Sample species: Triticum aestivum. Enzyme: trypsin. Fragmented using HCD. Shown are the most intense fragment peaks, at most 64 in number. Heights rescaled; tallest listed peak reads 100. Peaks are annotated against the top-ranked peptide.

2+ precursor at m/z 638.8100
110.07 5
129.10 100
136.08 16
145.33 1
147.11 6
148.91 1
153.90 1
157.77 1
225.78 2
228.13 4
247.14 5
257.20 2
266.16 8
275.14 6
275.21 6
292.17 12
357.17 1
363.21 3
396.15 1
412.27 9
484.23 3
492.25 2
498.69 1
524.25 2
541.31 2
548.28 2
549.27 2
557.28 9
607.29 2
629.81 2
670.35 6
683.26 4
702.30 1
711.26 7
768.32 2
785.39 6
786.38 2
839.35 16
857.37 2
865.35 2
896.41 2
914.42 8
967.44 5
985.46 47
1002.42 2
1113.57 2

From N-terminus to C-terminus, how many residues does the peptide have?
Length: 10 residues.

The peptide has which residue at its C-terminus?
Lysine [K].

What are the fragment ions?
147.11 is y1, 275.21 is y2, 412.27 is y3, 541.31 is y4, 670.35 is y5, 785.39 is y6, 914.42 is y7, 985.46 is y8, 1113.57 is y9, 557.28 is y9 2+, 292.17 is b2, 363.21 is b3, 492.25 is b4, 1002.42 is b8, 129.10 is y1-H2O, 257.20 is y2-H2O, 896.41 is y7-H2O, 967.44 is y8-H2O, 484.23 is y8-H2O 2+, 548.28 is y9-H2O 2+, 275.14 is b2-NH3, 629.81 is precursor-H2O 2+, 266.16 is int. HK, 396.15 is int. EEH, 524.25 is int. EEHK, 110.07 is imm H, 136.08 is imm Y

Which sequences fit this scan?
1) YKAEDEEHKK - 99%

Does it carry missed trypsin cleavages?
2 missed, following K2 and K9.

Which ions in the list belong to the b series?
b2, b3, b4 and b8.

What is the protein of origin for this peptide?
Uncharacterized protein (CFC21_051778, A0A9R1G926), residues 531 to 540 (shared; other genes: 9).